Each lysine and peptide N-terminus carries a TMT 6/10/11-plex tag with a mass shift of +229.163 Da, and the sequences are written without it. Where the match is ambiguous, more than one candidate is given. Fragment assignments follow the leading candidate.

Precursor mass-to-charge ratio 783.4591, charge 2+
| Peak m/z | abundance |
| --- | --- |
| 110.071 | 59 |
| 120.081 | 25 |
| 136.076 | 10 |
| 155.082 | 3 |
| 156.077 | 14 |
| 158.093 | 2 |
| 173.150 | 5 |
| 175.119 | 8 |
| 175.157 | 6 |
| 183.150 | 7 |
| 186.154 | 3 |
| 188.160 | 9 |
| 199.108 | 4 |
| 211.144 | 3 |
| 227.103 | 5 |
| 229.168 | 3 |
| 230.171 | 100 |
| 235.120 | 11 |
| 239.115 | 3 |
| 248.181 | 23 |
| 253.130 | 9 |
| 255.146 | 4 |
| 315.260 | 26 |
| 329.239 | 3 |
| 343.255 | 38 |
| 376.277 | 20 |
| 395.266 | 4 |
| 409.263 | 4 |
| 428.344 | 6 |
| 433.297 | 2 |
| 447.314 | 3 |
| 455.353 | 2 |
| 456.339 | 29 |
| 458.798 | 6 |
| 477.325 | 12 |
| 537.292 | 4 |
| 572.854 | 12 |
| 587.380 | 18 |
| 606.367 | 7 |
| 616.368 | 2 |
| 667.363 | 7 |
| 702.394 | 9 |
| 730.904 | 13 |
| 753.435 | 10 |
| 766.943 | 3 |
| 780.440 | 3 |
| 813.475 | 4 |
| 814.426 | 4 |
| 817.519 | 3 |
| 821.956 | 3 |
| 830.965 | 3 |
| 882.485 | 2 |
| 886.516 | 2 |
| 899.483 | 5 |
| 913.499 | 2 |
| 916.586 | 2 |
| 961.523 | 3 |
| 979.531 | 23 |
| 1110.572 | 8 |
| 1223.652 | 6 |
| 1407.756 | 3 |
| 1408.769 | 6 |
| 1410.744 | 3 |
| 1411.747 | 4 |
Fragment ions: Imm-F 120.08, cleaved tag 230.17, a1+ 315.26, b1+ 343.26, y1+ 376.28, a2+ 428.34, b2+ 456.34, y2+ 477.33, b3+ 587.38, y3+ 606.37, y4+ 753.44, b5+ 813.48, y5+ 882.49, y6-H2O+ 961.52, y6+ 979.53, y7+ 1110.57, y8+ 1223.65
ID: IIMPEFETK [99%]
Elemental formula: C67[13C]8H122N12[15N]2O19S; Share of listed intensity explained: 52%; Cleavages seen: 8 of 8; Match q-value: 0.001; From protein: Tyrosine-protein phosphatase non-receptor type 11 (PTPN11, Q06124); Taxon: Homo sapiens; Termini: one end was not made by the enzyme

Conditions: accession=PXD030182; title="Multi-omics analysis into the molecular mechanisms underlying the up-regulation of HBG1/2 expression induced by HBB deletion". Organism(s): Homo sapiens. Sample conditions: strain: HUDEP2; material: cells; mixed conditions: wild type and HBB knockout. The sample was digested using trypsin. Recorded with HCD fragmentation (instrument: LTQ Orbitrap).